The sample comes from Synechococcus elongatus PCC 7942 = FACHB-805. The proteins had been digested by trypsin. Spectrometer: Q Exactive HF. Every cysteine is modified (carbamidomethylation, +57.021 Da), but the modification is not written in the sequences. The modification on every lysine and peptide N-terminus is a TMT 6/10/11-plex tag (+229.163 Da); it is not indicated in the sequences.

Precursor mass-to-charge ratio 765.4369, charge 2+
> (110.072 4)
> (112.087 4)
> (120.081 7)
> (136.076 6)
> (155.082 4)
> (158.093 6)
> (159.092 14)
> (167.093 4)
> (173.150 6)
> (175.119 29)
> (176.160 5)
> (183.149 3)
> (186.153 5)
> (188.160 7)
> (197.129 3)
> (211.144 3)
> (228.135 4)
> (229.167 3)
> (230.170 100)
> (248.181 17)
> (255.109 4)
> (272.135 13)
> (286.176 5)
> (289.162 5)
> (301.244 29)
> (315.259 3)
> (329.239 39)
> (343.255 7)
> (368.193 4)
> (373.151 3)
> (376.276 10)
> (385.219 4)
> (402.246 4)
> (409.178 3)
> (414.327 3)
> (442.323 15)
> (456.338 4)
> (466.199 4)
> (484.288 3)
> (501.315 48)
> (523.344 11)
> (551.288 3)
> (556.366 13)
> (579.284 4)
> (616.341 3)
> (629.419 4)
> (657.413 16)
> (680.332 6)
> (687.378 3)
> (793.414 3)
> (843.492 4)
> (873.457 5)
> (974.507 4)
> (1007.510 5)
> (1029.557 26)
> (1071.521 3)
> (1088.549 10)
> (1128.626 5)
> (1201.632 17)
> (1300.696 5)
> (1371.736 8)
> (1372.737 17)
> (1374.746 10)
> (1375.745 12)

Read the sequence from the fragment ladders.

The precursor sits at m/z 765.4369 with charge 2+, so the neutral mass is 1528.859 Da.

Here is the y series, read from the C-terminus and starting from water plus a proton (19.018):
y1 175.119: +156.101 = R
y2 289.162: +114.043 = N
y3 402.246: +113.084 = L/I
y4 501.315: +99.069 = V
y5 616.341: +115.026 = D
y6 687.378: +71.037 = A
y7 873.457: +186.079 = W
y8 974.507: +101.050 = T
y9 1088.549: +114.042 = N
y10 1201.632: +113.083 = L/I
Spacing between the final y ion and MH+: 328.23 = V with the terminal +229.16

b series | from N-terminus | start H+ (1.007):
b1 329.239: +328.232 = V with the terminal +229.16
b2 442.323: +113.084 = L/I
b3 556.366: +114.043 = N
b4 657.413: +101.047 = T
b5 843.492: +186.079 = W
b ion 1029.557: +186.065 = maybe W, or A + D, or E + G; order not shown
b ion 1128.626: +99.069 = V
Subtracting water and the last b ion from MH+: 383.23 = a gap (residues unknown)

Result: VINTWADVLNR, 1528.856 Da (calculated). The mass differences alone cannot distinguish L from I.

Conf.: 99%
Labelled peaks: y(1) (175.119); y(2) (289.162); y(3) (402.246); y(4) (501.315); y(5) (616.341); y(6) (687.378); y(7) (873.457); y(8) (974.507); y(9) (1088.549); y(10) (1201.632); b(1) (329.239); b(2) (442.323); b(3) (556.366); b(4) (657.413); b(5) (843.492); b(7) (1029.557); b(8) (1128.626); y(1)-NH3 (158.093); y(2)-NH3 (272.135); y(3)-NH3 (385.219); y(4)-NH3 (484.288); y(9)-NH3 (1071.521); a(1) (301.244); a(2) (414.327); a(4) (629.419); internal-IN (228.135); internal-WAD (373.151); R-NH3 immonium (112.087); W immonium (159.092); cleaved tag (230.170)